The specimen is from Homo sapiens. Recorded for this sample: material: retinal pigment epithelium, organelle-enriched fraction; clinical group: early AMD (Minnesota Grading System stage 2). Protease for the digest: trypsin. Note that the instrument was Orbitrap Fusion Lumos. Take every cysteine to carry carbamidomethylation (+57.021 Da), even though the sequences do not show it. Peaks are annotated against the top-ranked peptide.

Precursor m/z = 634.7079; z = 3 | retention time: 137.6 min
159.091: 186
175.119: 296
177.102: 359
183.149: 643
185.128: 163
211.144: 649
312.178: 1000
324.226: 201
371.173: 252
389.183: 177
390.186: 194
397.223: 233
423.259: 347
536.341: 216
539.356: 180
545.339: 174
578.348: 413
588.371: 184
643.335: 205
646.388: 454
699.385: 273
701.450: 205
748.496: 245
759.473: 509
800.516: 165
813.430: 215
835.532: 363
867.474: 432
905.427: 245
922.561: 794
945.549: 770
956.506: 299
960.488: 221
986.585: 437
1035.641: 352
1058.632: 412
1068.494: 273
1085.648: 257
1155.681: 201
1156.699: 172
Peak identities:
423.259,y3
536.341,y4
748.496,y6
835.532,y7
922.561,y8
1035.641,y9
539.356,b5
699.385,b6
867.474,b8
324.226,internal PIL
371.173,internal LCP
First choice: SKPILCPALSSLVIYLK (0.99)
PTMs: only the fixed ones; Molecular formula: C89H152N20O23S; Mass error: -2.2 ppm; Share of listed intensity explained: 27%; Cleavages seen: 8 of 16; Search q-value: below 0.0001; Protein: 1-phosphatidylinositol 4,5-bisphosphate phosphodiesterase delta-4 (PLCD4, Q9BRC7); Taxon: Homo sapiens